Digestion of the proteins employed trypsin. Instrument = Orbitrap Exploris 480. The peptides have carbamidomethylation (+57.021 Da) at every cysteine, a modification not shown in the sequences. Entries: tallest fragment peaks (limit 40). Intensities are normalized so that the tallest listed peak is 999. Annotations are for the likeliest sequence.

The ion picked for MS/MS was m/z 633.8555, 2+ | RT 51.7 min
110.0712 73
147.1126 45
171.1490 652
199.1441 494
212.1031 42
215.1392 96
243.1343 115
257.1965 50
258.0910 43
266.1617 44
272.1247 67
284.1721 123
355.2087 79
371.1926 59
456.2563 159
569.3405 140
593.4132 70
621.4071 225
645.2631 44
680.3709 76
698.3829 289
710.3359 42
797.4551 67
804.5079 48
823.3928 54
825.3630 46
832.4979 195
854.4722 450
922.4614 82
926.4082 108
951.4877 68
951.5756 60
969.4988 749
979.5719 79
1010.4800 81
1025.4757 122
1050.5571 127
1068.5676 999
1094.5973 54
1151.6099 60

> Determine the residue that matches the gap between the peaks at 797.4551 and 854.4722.
Here the gap is 57.0171, a match for glycine (G) with its residue mass of 57.0215.

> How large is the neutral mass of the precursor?
Mass (neutral) 1265.696 Da, computed as (m/z − 1.00728) × 2.

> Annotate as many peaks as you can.
immonium H = 110.0712, y1 = 147.1126, a2 = 171.1490, b2 = 199.1441, IT internal = 215.1392, y2-H2O = 266.1617, VDG internal = 272.1247, y2 = 284.1721, y3 = 355.2087, VVDG internal = 371.1926, y4 = 456.2563, y7 = 797.4551, y8 = 854.4722, y9-H2O = 951.4877, y9 = 969.4988, y10-H2O = 1050.5571, y10 = 1068.5676

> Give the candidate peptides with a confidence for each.
1. VVVDGVEITAHK [secure]
Probably mixed in: IEVTDYDDVAK, 2+, precursor 634.31. Ions: b2 = 243.1343, y6 = 710.3359, y7 = 825.3630, y8 = 926.4082, y9 = 1025.4757